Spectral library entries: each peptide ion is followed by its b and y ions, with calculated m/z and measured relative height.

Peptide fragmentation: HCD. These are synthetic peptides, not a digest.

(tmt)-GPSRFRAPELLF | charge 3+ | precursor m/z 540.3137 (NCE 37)
    166.086:28 y1
    279.170:9 y2
    287.192:3 b1
    314.192:7 b4++
    465.777:7 b6++
    471.276:4 b3
    501.296:4 b7++
    549.822:3 b8++
    614.343:100 b9++
    618.350:1 y5
    627.378:3 b4
    666.875:1 y11++
    670.885:37 b10++
    727.427:11 b11++
    845.488:1 y7
    992.556:4 y8

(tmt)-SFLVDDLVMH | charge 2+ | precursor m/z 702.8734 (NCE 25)
    156.077:100 y1
    287.117:72 y2
    386.186:9 y3
    499.270:10 y4
    577.355:9 b3
    614.297:7 y5
    791.450:16 b5
    906.477:26 b6
    1019.561:22 b7
    1118.630:55 b8
    1249.670:47 b9

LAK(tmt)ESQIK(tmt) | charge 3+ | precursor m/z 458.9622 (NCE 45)
    185.128:13 b2
    271.697:2 b3++
    376.276:100 y1
    489.360:45 y2
    542.386:15 b3
    595.879:1 y6++
    617.418:10 y3
    671.429:5 b4
    704.450:8 y4
    758.461:2 b5
    833.493:2 y5
    886.520:1 b6

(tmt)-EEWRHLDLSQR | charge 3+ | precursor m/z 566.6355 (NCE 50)
    175.119:100 y1
    303.178:11 y2
    359.213:65 b1
    390.210:14 y3
    415.722:12 b4++
    484.251:9 b5++
    488.255:66 b2
    503.294:63 y4
    540.793:4 b6++
    598.307:17 b7++
    618.321:22 y5
    674.335:16 b3
    731.405:16 y6
    830.436:4 b4
    868.464:11 y7

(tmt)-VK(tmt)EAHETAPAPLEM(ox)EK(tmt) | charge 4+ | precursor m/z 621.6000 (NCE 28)
    326.681:12 y3++
    376.276:28 y1
    384.897:1 b6+++
    391.202:8 y4++
    408.273:1 b3++
    418.580:5 b7+++
    442.259:21 b8+++
    474.610:9 b9+++
    496.270:61 y6++
    498.289:51 b10+++
    505.318:34 y2
    512.321:3 b5++
    530.640:20 b11+++
    568.335:13 b12+++
    576.843:7 b6++
    580.315:6 y8++
    611.349:20 b13+++
    627.366:11 b7++
    652.354:27 y3
    660.361:5 b14+++
    662.885:47 b8++
    703.375:1 b15+++
    711.411:7 b9++
    746.930:100 b10++
    781.396:17 y4
    795.456:2 b11++
    851.998:14 b12++
    894.480:4 y5
    916.520:7 b13++
    991.533:4 y6

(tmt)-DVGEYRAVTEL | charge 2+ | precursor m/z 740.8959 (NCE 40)
    132.102:5 y1
    261.145:2 y2
    345.197:95 b1
    362.192:3 y3
    444.266:23 b2
    461.261:8 y4
    475.251:39 b6++
    501.287:26 b3
    510.769:9 b7++
    560.303:4 b8++
    610.827:9 b9++
    630.330:100 b4
    675.349:14 b10++
    688.399:4 y6
    793.393:23 b5
    851.462:38 y7
    949.494:2 b6
    980.505:3 y8
    1037.526:13 y9
    1136.595:51 y10

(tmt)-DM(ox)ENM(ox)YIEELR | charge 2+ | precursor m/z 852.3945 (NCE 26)
    175.119:42 y1
    288.203:100 y2
    345.197:44 b1
    417.246:31 y3
    492.233:5 b2
    546.288:9 y4
    621.275:12 b3
    659.372:8 y5
    735.318:7 b4
    822.436:12 y6
    882.353:10 b5
    969.471:3 y7
    1045.417:10 b6
    1083.514:7 y8
    1158.501:9 b7
    1287.543:10 b8
    1359.592:6 y10
    1416.586:17 b9
    1529.670:6 b10

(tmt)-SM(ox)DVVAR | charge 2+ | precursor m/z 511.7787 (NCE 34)
    175.119:75 y1
    246.156:5 y2
    317.202:8 b1
    345.224:4 y3
    444.293:100 y4
    464.238:2 b2
    559.320:7 y5
    579.265:40 b3
    678.333:15 b4
    706.355:1 y6
    777.401:14 b5
    848.439:12 b6